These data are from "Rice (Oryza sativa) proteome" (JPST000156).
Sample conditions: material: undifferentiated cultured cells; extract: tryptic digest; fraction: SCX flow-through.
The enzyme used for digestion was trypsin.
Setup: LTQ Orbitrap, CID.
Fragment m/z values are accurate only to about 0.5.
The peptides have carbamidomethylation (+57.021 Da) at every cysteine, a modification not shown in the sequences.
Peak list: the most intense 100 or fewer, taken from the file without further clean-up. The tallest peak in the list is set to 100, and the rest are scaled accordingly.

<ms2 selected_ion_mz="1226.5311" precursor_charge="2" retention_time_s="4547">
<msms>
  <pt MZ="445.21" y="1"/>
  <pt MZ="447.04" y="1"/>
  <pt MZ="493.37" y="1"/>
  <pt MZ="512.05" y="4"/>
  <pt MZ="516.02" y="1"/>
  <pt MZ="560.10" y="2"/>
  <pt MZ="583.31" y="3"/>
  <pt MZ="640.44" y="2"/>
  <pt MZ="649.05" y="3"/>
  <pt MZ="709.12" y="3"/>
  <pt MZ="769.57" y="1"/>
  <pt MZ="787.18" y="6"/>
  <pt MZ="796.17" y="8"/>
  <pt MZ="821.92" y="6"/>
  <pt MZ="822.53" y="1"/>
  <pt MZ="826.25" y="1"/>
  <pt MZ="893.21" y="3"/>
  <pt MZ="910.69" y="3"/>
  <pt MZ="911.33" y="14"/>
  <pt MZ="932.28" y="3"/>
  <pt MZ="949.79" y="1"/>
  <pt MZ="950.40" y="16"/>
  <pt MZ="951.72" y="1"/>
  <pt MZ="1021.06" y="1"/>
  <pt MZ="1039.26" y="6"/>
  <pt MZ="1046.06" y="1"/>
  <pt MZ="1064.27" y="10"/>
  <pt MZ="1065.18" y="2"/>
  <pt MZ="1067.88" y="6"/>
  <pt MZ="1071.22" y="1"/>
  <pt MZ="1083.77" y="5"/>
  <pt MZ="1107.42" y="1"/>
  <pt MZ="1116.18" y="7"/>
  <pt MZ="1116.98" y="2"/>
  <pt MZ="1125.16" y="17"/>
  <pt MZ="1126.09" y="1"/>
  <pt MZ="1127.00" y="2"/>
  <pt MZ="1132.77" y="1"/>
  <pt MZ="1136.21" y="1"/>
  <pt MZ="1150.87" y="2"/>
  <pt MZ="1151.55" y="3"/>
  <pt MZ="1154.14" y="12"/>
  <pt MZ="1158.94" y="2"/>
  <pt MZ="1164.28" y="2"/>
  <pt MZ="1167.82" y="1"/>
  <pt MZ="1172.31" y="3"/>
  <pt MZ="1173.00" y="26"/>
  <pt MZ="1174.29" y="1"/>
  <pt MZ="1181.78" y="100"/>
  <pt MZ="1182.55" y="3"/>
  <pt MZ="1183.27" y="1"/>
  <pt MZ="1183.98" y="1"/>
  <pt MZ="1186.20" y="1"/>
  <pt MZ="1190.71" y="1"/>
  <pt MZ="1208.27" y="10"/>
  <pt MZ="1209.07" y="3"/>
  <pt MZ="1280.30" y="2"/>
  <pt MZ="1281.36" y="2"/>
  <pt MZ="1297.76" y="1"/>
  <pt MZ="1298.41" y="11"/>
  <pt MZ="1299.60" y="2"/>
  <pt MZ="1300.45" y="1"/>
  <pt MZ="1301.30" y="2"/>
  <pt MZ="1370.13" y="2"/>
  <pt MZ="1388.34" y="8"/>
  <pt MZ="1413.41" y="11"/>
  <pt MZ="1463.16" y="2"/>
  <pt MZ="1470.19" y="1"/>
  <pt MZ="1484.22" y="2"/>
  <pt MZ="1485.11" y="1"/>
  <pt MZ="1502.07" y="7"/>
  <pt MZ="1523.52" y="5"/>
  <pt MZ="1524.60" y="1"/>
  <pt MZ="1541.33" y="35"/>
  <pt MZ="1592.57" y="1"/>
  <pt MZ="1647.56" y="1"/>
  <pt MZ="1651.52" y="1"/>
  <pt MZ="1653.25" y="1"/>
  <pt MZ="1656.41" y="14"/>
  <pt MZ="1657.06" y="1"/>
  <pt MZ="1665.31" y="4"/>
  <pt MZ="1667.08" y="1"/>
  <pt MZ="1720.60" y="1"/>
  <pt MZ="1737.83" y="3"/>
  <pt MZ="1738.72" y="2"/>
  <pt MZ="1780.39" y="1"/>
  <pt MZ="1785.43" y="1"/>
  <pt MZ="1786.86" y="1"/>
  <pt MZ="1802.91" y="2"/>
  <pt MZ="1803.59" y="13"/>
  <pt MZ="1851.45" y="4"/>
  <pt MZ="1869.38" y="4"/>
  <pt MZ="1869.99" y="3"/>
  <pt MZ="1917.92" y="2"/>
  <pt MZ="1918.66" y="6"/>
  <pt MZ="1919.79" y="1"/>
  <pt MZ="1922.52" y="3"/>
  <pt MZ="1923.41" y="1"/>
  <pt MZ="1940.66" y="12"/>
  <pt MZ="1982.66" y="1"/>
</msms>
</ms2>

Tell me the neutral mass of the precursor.
It is 2451.048 Da, since (m/z − 1.00728) × 2 gives that value.

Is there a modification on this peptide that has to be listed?
No modification to report.

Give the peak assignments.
{"649.05": "y6", "796.17": "y7", "911.33": "y8", "1039.26": "y10", "1154.14": "y11", "1301.30": "y12", "1388.34": "y13", "1665.31": "y15", "1940.66": "y18", "512.05": "b5", "583.31": "b6", "787.18": "b8", "950.40": "b9", "1064.27": "b10", "1151.55": "b11", "1298.41": "b12", "1413.41": "b13", "1541.33": "b15", "1656.41": "b16", "1803.59": "b17", "1918.66": "b18", "893.21": "y8-H2O", "1851.45": "y17-H2O", "1922.52": "y18-H2O", "932.28": "b9-H2O", "1523.52": "b15-H2O", "1065.18": "b10 M+1", "1299.60": "b12 M+1", "1524.60": "b15-H2O M+1", "1919.79": "b18 M+1", "1923.41": "y18-H2O M+1"}

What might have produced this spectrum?
GPLPFAGFYNSFDGADFDDTDLA - almost certain, 99%

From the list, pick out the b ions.
b5, b6, b8, b9, b10, b11, b12, b13, b15, b16, b17 and b18.

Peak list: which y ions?
y6, y7, y8, y10, y11, y12, y13, y15 and y18.

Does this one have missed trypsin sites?
No.